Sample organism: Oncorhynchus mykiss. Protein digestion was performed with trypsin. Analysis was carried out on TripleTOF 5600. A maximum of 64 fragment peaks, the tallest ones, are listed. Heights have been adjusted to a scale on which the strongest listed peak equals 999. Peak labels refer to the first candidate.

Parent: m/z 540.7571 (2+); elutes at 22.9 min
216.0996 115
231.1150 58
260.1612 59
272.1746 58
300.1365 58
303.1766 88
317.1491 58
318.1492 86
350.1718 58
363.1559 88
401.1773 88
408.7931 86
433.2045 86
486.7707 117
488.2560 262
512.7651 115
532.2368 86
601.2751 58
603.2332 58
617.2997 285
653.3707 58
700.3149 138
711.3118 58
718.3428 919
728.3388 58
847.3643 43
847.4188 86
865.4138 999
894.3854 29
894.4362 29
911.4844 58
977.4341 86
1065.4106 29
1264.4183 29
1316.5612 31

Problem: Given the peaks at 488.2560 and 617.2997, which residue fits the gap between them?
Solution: Gap of 129.0437 observed, consistent with residue mass 129.0426 for glutamate (E).

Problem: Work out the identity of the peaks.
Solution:
- y3 +GAR, 303.1766
- y5 +AN, 488.2560
- y6 +E, 617.2997
- y7 +T, 718.3428
- y8 +F, 865.4138
- y8^2, 433.2045
- b2 +NT, 216.0996
- precursor-NH3^2, 532.2368
- int(TFT), 350.1718

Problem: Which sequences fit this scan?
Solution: NTFTEANGAR (secure, 99%)

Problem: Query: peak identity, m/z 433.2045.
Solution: Ion: y8^2. m/z: 433.2045. Corresponds to the last 8 residues (FTEANGAR), charge 2+.

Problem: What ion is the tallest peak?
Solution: Ion: y8. m/z: 865.4138. Corresponds to the last 8 residues (FTEANGAR), charge 1+.

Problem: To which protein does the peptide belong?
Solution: Collagen alpha-1(XII) chain (A0A8C7QTA8), residues 211 to 220; the same sequence is also encoded elsewhere (other genes: 17).